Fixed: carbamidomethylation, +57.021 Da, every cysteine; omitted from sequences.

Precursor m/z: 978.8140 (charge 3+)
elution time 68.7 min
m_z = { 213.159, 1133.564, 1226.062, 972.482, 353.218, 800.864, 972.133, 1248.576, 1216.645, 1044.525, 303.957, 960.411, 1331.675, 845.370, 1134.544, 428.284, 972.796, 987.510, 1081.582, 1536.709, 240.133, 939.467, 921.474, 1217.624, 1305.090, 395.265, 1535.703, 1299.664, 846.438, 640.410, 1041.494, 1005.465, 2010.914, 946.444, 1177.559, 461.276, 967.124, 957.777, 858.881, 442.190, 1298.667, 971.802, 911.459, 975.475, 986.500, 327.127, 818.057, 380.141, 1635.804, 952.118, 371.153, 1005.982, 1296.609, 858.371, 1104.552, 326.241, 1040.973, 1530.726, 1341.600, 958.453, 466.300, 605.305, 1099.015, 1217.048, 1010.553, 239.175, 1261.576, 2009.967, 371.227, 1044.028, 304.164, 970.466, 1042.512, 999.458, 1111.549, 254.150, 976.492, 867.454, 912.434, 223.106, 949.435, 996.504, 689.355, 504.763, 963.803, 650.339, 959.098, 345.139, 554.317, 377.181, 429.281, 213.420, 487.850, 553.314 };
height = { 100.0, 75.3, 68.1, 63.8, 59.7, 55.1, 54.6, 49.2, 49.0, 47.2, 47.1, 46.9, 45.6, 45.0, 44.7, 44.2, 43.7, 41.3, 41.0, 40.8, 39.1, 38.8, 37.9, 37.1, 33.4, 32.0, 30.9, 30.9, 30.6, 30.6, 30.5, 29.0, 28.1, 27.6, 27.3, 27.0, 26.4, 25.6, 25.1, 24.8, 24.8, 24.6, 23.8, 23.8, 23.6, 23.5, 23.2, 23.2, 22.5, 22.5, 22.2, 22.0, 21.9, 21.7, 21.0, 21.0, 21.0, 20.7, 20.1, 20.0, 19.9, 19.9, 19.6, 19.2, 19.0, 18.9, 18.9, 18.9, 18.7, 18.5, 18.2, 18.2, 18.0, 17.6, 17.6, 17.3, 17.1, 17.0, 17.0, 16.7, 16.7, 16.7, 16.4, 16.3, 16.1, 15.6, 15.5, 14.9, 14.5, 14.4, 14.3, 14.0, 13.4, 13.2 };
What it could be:
- VIISAPSADAPMFVMGVN[+0.9840]HEKYDNSLK [85%]
Formula: C130H204N32O41S2; Error: -3.5 ppm; Bonds covered: 12 of 26; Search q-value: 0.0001
Fragment assignments: b2 at 213.159; b3 at 326.241; internal SADA at 345.139; internal PSAD at 371.153; b4-H2O at 395.265; internal PSADA at 442.190; y4 at 461.276; b5-H2O at 466.300; y7 at 867.454; p-H2O+++ at 972.796; y8 at 996.504; y17++ at 1005.465; y9 at 1133.564; y21++ at 1177.559; y22-H2O++ at 1217.048; y22++ at 1226.062; y10 at 1248.576; y23++ at 1261.576; y24-NH3++ at 1296.609; y24++ at 1305.090; y13 at 1535.703; y13 isotope at 1536.709; y17 at 2009.967

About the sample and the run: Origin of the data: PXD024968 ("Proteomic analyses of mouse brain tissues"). The sample was prepared from Mus musculus. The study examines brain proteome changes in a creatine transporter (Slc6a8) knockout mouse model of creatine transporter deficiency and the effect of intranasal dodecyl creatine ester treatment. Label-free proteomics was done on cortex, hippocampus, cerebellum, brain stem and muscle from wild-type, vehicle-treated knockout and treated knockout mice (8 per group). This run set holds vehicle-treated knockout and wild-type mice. Proteolytic enzyme: trypsin. How were the spectra acquired? On Q Exactive HF, using HCD.